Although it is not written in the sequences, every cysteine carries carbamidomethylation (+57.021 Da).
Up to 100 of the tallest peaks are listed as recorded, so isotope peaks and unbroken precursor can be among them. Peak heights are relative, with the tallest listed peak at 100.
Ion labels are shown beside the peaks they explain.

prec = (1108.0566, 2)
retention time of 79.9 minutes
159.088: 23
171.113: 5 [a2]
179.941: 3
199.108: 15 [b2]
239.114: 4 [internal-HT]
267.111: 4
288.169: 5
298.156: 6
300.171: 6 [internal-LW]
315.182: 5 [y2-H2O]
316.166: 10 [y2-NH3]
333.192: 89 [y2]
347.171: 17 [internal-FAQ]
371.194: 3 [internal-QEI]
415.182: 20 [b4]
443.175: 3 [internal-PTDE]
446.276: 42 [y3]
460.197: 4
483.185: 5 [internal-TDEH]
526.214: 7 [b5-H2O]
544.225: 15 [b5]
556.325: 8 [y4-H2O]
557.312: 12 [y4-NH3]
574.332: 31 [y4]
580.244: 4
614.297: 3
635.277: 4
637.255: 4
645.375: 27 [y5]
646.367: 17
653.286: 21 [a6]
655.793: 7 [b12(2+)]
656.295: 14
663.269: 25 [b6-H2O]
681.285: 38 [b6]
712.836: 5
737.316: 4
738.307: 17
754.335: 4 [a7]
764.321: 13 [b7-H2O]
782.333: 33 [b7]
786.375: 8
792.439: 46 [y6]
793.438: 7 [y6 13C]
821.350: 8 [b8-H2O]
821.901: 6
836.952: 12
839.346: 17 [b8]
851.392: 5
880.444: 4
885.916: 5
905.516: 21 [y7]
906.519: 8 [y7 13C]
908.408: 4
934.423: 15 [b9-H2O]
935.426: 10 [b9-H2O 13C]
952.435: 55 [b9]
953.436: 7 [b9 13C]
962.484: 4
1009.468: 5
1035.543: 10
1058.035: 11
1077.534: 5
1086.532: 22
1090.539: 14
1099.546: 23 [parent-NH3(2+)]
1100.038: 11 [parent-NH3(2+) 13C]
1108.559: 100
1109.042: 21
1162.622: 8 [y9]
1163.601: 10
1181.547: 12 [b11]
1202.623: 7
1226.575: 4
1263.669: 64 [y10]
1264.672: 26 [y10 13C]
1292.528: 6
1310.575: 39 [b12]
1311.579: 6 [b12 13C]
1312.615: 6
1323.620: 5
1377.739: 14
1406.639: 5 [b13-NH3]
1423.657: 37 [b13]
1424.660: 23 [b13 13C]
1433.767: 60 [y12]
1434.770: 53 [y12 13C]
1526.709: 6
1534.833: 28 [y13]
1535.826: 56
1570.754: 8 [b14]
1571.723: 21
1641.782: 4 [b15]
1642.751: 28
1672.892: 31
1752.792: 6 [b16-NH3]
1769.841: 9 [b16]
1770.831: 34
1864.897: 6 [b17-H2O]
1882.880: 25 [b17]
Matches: {"TPTDEHTGITQEIFAQLWK": "confident"}
Modifications: none | Elemental formula: C100H151N25O32 | Calculated monoisotopic mass: 2214.0957 Da | Precursor mass error: +1.3 ppm | Explained intensity: 66% | Cleavages seen: 15 of 18 | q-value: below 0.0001 | Organism: Sordaria macrospora | Observed mass: 2214.099 Da | Order not shown by the fragments: T1-P2, T3-D4, W18-K19

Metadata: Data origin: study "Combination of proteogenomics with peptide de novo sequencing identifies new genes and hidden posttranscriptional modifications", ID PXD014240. Derived from Sordaria macrospora. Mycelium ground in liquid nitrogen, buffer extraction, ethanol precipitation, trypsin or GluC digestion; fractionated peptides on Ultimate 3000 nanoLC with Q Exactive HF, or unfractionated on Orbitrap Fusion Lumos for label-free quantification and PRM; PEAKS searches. Sample details: strain: R19027 (wild type); genotype: wild type; genome: PRJNA391581; material: mycelium; time: 7 days; medium: BMM liquid medium; method: trypsin digestion, pH 8. Enzymatic digestion was performed using trypsin.